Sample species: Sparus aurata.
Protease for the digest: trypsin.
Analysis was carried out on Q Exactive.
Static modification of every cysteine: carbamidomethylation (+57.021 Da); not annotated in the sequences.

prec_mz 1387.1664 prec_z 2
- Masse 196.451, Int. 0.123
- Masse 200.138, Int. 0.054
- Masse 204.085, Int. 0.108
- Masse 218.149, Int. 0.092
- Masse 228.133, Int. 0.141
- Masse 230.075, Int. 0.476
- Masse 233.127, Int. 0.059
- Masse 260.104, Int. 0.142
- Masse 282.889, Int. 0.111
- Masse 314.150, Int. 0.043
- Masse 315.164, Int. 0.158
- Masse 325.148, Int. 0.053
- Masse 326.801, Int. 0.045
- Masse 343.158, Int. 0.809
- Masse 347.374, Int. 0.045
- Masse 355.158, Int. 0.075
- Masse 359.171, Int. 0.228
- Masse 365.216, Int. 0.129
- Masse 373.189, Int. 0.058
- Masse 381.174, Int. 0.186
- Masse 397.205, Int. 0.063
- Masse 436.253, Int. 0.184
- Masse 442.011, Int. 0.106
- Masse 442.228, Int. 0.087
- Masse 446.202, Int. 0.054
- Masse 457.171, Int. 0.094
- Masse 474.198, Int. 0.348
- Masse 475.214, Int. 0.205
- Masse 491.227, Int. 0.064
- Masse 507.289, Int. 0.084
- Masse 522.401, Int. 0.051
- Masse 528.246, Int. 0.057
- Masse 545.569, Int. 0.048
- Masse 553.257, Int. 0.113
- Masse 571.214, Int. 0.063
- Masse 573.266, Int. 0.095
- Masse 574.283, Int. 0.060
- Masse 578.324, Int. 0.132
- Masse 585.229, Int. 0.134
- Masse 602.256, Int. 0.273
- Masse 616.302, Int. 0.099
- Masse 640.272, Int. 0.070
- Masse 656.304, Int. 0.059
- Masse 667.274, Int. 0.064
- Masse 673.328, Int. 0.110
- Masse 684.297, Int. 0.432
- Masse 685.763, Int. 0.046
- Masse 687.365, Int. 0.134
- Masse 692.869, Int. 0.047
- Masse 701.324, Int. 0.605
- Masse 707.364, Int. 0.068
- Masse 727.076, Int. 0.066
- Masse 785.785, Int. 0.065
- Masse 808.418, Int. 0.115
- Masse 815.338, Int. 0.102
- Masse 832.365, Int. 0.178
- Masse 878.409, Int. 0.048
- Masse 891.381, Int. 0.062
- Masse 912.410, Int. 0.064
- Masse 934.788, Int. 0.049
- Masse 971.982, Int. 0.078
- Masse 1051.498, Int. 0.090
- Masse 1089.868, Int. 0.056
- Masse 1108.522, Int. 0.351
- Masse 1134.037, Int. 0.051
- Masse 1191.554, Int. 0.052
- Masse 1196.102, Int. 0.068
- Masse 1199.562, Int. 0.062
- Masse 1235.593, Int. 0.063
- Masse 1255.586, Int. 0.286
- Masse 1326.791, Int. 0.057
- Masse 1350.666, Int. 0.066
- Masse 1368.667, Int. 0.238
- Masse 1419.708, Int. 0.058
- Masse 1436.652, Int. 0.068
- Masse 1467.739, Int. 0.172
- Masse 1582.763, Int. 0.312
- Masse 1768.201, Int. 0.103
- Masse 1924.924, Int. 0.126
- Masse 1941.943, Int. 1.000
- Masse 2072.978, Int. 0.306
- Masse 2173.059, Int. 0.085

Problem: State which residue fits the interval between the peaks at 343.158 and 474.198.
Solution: The gap comes to 131.040. The residue that fits is methionine (M), residue mass 131.040.

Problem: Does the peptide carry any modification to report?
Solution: Nope.

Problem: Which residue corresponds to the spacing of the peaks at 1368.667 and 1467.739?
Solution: Difference 99.072, in line with valine (V) (residue mass 99.068).

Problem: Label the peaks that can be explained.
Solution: 200.138 -> y2-H2O, 218.149 -> y2, 228.133 -> int. NL, 230.075 -> b2, 260.104 -> int. MQ, 315.164 -> a3, 325.148 -> b3-H2O, 343.158 -> b3, 359.171 -> int. NLM, 365.216 -> y3, 373.189 -> int. LMQ, 436.253 -> y4, 446.202 -> a4, 457.171 -> b4-NH3, 474.198 -> b4, 475.214 -> int. PYVD, 491.227 -> int. VMPY, 507.289 -> y5, 574.283 -> int. PYVDV, 578.324 -> y6, 585.229 -> b5-NH3, 602.256 -> b5, 673.328 -> a6, 684.297 -> b6-NH3, 687.365 -> int. PYVDVL, 701.324 -> b6, 707.364 -> y7, 808.418 -> y8, 815.338 -> b7-NH3, 832.365 -> b7, 1051.498 -> y10, 1108.522 -> y11, 1191.554 -> b10, 1255.586 -> y12, 1350.666 -> y13-H2O, 1368.667 -> y13, 1467.739 -> y14, 1582.763 -> y15, 1924.924 -> y18-NH3, 1941.943 -> y18, 2072.978 -> y19

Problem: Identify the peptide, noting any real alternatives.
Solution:
- DNLMQVMPYVDVLFGNETEAAAFAK | 99%

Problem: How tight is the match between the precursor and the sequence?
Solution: By calculation the m/z is 1387.1642, which means an error of +1.6 ppm.

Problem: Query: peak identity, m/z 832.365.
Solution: m/z 832.365: b7, the first 7 residues (DNLMQVM), charge 1+.

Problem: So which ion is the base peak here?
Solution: The ion y18 gives the peak at m/z 1941.943; it corresponds to the last 18 residues (PYVDVLFGNETEAAAFAK), charge 1+.